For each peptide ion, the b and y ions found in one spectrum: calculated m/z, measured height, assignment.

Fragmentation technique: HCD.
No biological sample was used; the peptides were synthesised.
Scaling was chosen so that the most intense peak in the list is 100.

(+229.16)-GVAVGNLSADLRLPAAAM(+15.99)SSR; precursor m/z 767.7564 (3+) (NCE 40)
(1226.694; 8) [b11+],
(1113.610; 100) [b10+],
(998.583; 11) [b9+],
(927.546; 19) [b8+],
(919.467; 8) [y9+],
(903.525; 19) [b17++],
(868.007; 19) [b16++],
(840.514; 27) [b7+],
(832.488; 14) [b15++],
(806.383; 14) [y8+],
(748.443; 11) [b13++],
(727.430; 92) [b6+],
(691.901; 32) [b12++],
(613.387; 32) [b5+],
(594.830; 27) [y11++],
(556.366; 62) [b4+],
(457.297; 86) [b3+],
(403.695; 3) [y8++],
(386.260; 54) [b2+],
(349.183; 22) [y3+],
(287.192; 32) [b1+],
(262.151; 27) [y2+],
(175.119; 54) [y1+]

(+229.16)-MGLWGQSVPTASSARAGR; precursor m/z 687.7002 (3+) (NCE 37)
(1159.618; 4) [y12+],
(1088.576; 16) [b8+],
(1072.586; 7) [y11+],
(989.508; 62) [b7+],
(973.517; 83) [y10+],
(943.991; 18) [b17++],
(915.480; 8) [b16++],
(902.476; 51) [b6+],
(876.465; 12) [y9+],
(850.945; 23) [y17++],
(775.417; 32) [y8+],
(774.417; 58) [b5+],
(765.892; 20) [y15++],
(717.396; 82) [b4+],
(704.380; 9) [y7+],
(672.853; 16) [y14++],
(644.342; 11) [y13++],
(617.348; 8) [y6+],
(580.313; 8) [y12++],
(536.797; 14) [y11++],
(531.316; 92) [b3+],
(530.316; 8) [y5+],
(487.262; 100) [y10++],
(438.736; 4) [y9++],
(418.232; 26) [b2+],
(388.212; 9) [y8++],
(361.211; 16) [b1+],
(309.178; 3) [y6++],
(303.178; 12) [y3+],
(265.662; 2) [y5++],
(232.140; 6) [y2+],
(175.119; 51) [y1+]

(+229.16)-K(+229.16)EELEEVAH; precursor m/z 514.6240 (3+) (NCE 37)
(1216.682; 4) [b6+],
(1087.640; 2) [b5+],
(693.898; 16) [b8++],
(658.379; 32) [b7++],
(608.845; 100) [b6++],
(544.324; 35) [b5++],
(479.802; 8) [b4++],
(423.260; 10) [b3++],
(358.739; 3) [b2++],
(326.182; 1) [y3+],
(228.116; 1) [y4++],
(227.114; 12) [y2+],
(156.077; 65) [y1+]

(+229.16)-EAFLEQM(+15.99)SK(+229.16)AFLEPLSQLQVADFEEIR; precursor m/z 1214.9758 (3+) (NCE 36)
(1886.986; 5) [y16+],
(1870.018; 1) [b12+],
(1773.902; 11) [y15+],
(1644.859; 49) [y14+],
(1547.806; 5) [y13+],
(1538.829; 2) [b9+],
(1477.263; 1) [y23++],
(1434.722; 18) [y12+],
(1348.712; 7) [y21++],
(1347.690; 9) [y11+],
(1333.219; 2) [b19++],
(1275.194; 6) [y20++],
(1269.190; 2) [b18++],
(1231.678; 7) [y19++],
(1219.632; 21) [y10+],
(1212.648; 3) [b17++],
(1148.619; 2) [b16++],
(1106.548; 24) [y9+],
(1105.103; 4) [b15++],
(1094.539; 3) [b7+],
(1048.561; 4) [b14++],
(1000.034; 38) [b13++],
(978.489; 25) [y8+],
(947.504; 23) [b6+],
(935.513; 18) [b12++],
(879.421; 43) [y7+],
(878.971; 22) [b11++],
(822.933; 8) [y14++],
(819.445; 38) [b5+],
(808.384; 17) [y6+],
(805.437; 19) [b10++],
(769.918; 14) [b9++],
(693.357; 100) [y5+],
(690.402; 31) [b4+],
(577.318; 47) [b3+],
(546.288; 7) [y4+],
(430.250; 39) [b2+],
(417.246; 18) [y3+],
(359.213; 46) [b1+],
(288.203; 43) [y2+],
(175.119; 33) [y1+]

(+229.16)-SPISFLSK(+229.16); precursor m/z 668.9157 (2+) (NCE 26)
(1020.629; 100) [y7+],
(961.556; 8) [b7+],
(923.576; 4) [y6+],
(874.524; 15) [b6+],
(810.492; 24) [y5+],
(761.440; 10) [b5+],
(723.460; 12) [y4+],
(614.371; 10) [b4+],
(576.392; 18) [y3+],
(527.339; 15) [b3+],
(510.818; 18) [y7++],
(463.308; 24) [y2+],
(376.276; 13) [y1+],
(317.202; 89) [b1+]

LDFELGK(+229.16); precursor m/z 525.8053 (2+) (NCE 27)
(937.519; 2) [y6+],
(822.492; 6) [y5+],
(675.424; 18) [y4+],
(618.313; 7) [b5+],
(546.381; 62) [y3+],
(505.229; 26) [b4+],
(433.297; 100) [y2+],
(411.750; 11) [y5++],
(376.276; 11) [y1+],
(376.187; 12) [b3+],
(338.216; 1) [y4++],
(229.118; 12) [b2+]